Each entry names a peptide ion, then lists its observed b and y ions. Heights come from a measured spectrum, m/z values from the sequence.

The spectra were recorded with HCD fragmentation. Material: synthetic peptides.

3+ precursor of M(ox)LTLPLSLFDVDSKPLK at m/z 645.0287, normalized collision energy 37
147.113	344	y1
260.197	136	y2
261.127	671	b2
357.250	999	y3
362.174	390	b3
475.258	205	b4
485.345	131	y4
524.787	101	y9++
572.377	441	y5
687.404	531	y6
729.914	335	y13++
786.456	320	y14++
786.472	320	y7
901.499	744	y8
1048.567	659	y9
1161.651	168	y10
1248.683	344	y11
1458.820	131	y13

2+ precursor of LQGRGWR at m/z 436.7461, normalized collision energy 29
175.119	999	y1
242.150	510	b2
316.175	286	y5++
361.198	70	y2
380.204	368	y6++
418.220	448	y3
455.272	76	b4
512.294	58	b5
631.342	224	y5
698.373	520	b6

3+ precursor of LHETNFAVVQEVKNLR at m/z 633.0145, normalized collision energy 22
251.150	461	b2
315.208	14	y5++
380.193	107	b3
402.246	20	y3
443.759	18	y7++
456.732	23	b8++
481.241	14	b4
493.293	43	y8++
506.267	23	b9++
530.341	15	y4
578.346	14	y10++
629.409	18	y5
634.817	17	b11++
651.880	17	y11++
708.902	46	y12++
742.352	19	b6
758.452	16	y6
759.425	212	y13++
813.389	45	b7
823.947	999	y14++
886.510	59	y7
912.457	46	b8
985.579	19	y8

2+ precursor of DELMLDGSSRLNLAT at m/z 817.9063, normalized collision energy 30
120.066	50	y1
191.103	52	y2
245.077	826	b2
304.187	11	y3
358.161	999	b3
489.201	246	b4
552.753	20	b10++
602.285	51	b5
666.317	24	b12++
687.415	30	y6
717.312	16	b6
722.859	53	b13++
758.377	11	b14++
760.393	15	y14++
774.447	70	y7
861.479	67	y8
918.500	322	y9
1033.527	480	y10
1104.499	62	b10
1146.611	375	y11
1217.583	54	b11
1277.652	155	y12
1331.626	120	b12
1390.736	16	y13
1444.710	44	b13
1515.747	7	b14

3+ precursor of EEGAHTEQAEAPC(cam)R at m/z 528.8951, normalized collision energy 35
175.119	145	y1
216.605	339	y3++
252.123	73	y4++
259.092	39	b2
335.150	68	y2
432.202	999	y3
503.239	822	y4
599.767	63	y10++
632.282	609	y5
663.796	104	y12++
703.319	309	y6
831.378	72	y7
882.359	63	b8
960.420	58	y8
1061.468	38	y9

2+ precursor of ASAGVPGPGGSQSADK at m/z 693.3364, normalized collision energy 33
147.113	26	y1
159.076	34	b2
230.114	17	b3
287.135	270	b4
386.203	93	b5
423.701	87	y9++
500.738	397	y11++
548.267	20	y5
550.273	26	y12++
635.299	19	y6
692.321	31	y7
749.342	22	y8
846.395	122	y9
903.417	124	y10
1000.469	999	y11

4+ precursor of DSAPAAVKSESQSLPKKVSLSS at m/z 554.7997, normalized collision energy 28
106.050	60	y1
193.082	30	y2
203.066	140	b2
274.103	16	b3
423.258	27	y8++
442.193	9	b5
523.316	8	y10++
535.633	16	y15+++
568.656	11	y16+++
592.335	51	y17+++
616.014	94	y18+++
620.361	6	y6
630.862	14	y12++
648.365	999	y19+++
672.044	478	y20+++
695.383	26	y13++
701.055	52	y21+++
704.383	26	b21+++
738.899	49	y14++
802.946	44	y15++
845.509	48	y8
852.481	23	y16++
887.999	16	y17++
912.497	17	b18++
923.518	8	y18++

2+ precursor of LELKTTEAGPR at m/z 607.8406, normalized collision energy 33
175.119	321	y1
243.134	535	b2
400.230	79	y4
430.235	283	y8++
486.777	145	y9++
551.299	203	y10++
630.321	235	y6
731.368	999	y7
859.463	412	y8
972.547	369	y9